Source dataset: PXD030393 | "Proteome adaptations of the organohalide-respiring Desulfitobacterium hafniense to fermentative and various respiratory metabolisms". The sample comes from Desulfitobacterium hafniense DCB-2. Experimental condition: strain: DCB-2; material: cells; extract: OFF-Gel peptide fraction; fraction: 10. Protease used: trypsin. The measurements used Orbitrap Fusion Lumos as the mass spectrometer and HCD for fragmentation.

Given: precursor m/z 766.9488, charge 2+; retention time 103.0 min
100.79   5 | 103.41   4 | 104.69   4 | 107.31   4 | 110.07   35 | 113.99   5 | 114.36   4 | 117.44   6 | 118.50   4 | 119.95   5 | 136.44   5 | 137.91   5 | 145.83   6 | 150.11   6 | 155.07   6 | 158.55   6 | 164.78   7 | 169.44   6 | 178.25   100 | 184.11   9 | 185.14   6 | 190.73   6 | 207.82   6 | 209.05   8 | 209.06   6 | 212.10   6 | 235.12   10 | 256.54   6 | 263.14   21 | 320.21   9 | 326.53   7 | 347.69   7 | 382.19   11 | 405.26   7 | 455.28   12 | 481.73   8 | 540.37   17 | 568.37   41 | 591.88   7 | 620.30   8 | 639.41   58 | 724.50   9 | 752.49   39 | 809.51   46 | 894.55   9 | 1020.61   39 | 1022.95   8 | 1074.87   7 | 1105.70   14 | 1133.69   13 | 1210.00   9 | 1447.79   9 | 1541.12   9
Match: [TMT6plex]-GPAIALGPNIHPF (confidence 99%)
Mods: a TMT 6/10/11-plex tag on the N-terminus; Calculated monoisotopic mass: 1531.8714 Da; Explained intensity: 54%; Organism: Desulfitobacterium hafniense; Observed mass: 1531.883 Da; Specificity: one end was not made by the enzyme; Order taken from the database: G1-A3, P8-N9, P12-F13
Interpreted peaks: immonium H (110.07); internal PN-CO (184.11); internal PN (212.10); internal HP (235.12); y2 (263.14); y3-H2O (382.19); b3 (455.28); a4 (540.37); b4 (568.37); b5 (639.41); a6 (724.50); b6 (752.49); b7 (809.51); b9 (1020.61); a10 (1105.70); b10 (1133.69)